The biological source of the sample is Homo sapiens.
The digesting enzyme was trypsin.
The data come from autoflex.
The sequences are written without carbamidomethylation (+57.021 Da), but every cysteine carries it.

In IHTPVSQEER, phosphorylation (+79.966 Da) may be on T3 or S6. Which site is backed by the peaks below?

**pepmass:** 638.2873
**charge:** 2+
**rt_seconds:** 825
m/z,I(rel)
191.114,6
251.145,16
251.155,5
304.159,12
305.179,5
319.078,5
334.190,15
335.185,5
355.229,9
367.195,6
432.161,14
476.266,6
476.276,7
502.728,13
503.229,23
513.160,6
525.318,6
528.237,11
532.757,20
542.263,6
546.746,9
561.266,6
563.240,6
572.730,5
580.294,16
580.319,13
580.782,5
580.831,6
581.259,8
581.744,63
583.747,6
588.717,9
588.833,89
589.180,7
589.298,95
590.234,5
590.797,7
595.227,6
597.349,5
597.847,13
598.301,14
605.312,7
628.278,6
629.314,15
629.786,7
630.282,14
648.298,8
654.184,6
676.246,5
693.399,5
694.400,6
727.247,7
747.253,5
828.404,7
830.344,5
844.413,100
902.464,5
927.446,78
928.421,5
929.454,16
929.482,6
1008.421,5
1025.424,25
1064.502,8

What is seen for b3 at 432.161, y5 at 648.298 and y7 at 844.413 fits T3 and does not fit S6. So it is T3: IHT(+79.97)PVSQEER.

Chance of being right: 99%
Fragment ions: 251.15 b2, 304.16 y2, 319.08 internal HT(+79.97), 334.19 b3-98, 432.16 b3, 532.76 y9-98(2+), 561.27 y4, 581.74 y9(2+), 589.30 precursor-98(2+), 628.28 b5, 630.28 y5-18, 648.30 y5, 844.41 y7, 927.45 y8-98, 1025.42 y8, 1064.50 y9-98